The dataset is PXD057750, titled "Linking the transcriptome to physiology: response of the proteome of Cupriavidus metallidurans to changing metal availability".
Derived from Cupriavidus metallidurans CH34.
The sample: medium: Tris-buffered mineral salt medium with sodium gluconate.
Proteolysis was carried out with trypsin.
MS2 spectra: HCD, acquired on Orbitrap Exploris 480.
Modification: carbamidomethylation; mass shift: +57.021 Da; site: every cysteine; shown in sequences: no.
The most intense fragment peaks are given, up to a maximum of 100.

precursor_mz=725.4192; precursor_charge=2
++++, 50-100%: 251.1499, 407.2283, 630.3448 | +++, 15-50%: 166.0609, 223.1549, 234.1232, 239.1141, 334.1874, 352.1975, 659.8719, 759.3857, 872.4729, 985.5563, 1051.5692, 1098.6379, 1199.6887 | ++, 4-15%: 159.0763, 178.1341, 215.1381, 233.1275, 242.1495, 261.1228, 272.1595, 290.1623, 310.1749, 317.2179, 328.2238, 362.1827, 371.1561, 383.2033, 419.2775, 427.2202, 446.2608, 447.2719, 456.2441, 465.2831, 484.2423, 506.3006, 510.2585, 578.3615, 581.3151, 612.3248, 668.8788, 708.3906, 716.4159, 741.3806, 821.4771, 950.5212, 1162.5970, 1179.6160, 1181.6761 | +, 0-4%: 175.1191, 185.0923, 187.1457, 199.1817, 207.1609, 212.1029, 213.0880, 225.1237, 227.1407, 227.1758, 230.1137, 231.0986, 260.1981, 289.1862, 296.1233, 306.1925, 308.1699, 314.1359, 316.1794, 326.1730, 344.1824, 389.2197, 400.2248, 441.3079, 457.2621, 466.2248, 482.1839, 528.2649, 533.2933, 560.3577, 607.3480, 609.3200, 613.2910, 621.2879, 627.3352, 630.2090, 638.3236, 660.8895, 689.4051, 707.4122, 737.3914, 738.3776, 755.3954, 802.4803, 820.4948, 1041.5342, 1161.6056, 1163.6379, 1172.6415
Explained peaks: 260.20: y2+ | 317.22: y3+ | 446.26: y4+ | 533.29: y5+ | 630.34: y6+ | 759.39: y7+ | 872.47: y8+ | 985.56: y9+ | 1098.64: y10+ | 1199.69: y11+ | 668.88: y12++ | 251.15: b2+ | 352.20: b3+ | 465.28: b4+ | 578.36: b5+ | 820.49: b7+ | 741.38: y7-H2O+ | 1181.68: y11-H2O+ | 659.87: y12-H2O++ | 334.19: b3-H2O+ | 447.27: b4-H2O+ | 560.36: b5-H2O+ | 802.48: b7-H2O+ | 1172.64: b11-H2O+ | 223.15: a2+ | 716.42: p-H2O++ | 185.09: PS internal | 187.15: TL-CO internal | 199.18: LI-CO internal | 215.14: TL internal | 227.18: LI internal | 239.11: HT internal | 296.12: EPS-H2O internal | 314.14: EPS internal | 328.22: TLI internal | 371.16: PSEG internal | 427.22: IEPS internal | 441.31: TLII internal | 484.24: PSEGL internal
Call: IHTLIIEPSEGLK (confidence 0.99)
Modifications: none
Elemental formula: C66H112N16O20
Intensity explained: 57%
Backbone bonds with an ion: 11 of 12
Precursor neutral mass: 1448.824 Da
Order taken from the database: L12-K13